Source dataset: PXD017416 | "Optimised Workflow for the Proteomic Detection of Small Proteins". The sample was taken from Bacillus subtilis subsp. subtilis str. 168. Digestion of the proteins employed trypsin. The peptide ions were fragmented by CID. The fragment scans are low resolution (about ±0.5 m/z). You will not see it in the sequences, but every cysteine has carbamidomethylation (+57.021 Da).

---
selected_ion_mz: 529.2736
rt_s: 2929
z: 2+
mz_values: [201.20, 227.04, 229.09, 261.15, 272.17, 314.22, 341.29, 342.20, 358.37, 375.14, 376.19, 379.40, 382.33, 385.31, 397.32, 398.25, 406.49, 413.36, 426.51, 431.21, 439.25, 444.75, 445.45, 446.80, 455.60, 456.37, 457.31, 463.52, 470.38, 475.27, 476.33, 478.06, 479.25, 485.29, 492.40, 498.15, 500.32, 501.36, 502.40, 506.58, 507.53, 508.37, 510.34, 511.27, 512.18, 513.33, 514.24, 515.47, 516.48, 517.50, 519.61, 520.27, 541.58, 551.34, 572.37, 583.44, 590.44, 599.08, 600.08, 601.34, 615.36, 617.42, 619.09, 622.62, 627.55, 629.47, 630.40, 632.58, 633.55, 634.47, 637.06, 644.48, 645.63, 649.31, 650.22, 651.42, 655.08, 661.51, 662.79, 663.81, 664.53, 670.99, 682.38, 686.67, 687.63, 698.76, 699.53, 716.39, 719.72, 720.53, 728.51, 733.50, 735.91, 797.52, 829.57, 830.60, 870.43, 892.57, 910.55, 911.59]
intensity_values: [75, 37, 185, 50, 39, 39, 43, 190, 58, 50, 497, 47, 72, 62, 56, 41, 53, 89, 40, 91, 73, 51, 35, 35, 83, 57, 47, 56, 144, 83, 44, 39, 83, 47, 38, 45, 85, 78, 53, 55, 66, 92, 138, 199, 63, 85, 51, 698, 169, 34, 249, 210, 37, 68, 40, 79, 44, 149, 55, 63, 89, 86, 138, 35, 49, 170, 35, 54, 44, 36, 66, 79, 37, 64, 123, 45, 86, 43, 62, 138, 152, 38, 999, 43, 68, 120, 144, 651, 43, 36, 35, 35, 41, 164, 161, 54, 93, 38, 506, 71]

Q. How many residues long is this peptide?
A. Its length is 10 residues.

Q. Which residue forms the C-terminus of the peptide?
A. Glutamate (E)

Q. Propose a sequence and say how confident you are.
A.
* LDLPSGVDIE	almost certain, 99%

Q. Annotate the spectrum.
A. a2 201.20; b2 229.09; y2 261.15; a3 314.22; b3 342.20; y3 376.19; b4 439.25; y4 475.27; b5-18 508.37; parent-18^2 520.27; y6-18 601.34; b7 682.38; y7 716.39; b8 797.52; y8 829.57; y8 iso1 830.60; b9-18 892.57; b9 910.55; b9 iso1 911.59

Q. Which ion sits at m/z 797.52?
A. m/z 797.52 corresponds to b8, i.e. the first 8 residues (LDLPSGVD), charge 1+.

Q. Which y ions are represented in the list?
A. y2, y3, y4, y7 and y8.